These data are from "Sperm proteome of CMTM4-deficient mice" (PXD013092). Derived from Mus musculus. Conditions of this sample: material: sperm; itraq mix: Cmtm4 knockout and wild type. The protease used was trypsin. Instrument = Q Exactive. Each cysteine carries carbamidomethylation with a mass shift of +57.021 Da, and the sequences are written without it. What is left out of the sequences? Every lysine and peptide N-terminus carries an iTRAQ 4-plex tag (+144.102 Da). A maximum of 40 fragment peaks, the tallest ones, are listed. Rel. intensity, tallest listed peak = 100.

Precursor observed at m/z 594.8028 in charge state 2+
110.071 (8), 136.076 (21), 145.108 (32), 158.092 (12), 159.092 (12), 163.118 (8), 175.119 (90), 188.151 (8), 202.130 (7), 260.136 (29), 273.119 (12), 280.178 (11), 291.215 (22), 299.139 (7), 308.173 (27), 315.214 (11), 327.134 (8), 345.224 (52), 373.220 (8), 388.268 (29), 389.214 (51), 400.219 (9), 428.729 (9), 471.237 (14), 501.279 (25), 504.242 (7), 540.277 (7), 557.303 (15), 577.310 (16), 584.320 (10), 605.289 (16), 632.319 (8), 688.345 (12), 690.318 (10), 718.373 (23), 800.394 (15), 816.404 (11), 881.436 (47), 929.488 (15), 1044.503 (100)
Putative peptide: YYLTDVDR
Estimated probability: 99%
PTMs: only the fixed ones
Chemical formula: C51[13C]3H81N12[15N]O17
Order not fixed by the main ion series: V6-D7
Peak annotations: 175.119 (y1); 389.214 (y3); 504.242 (y4); 605.289 (y5); 718.373 (y6); 881.436 (y7); 308.173 (b1); 471.237 (b2); 584.320 (b3); 800.394 (b5); 158.092 (y1-NH3); 273.119 (y2-NH3); 280.178 (a1); 136.076 (immonium Y); 145.108 (cleaved tag)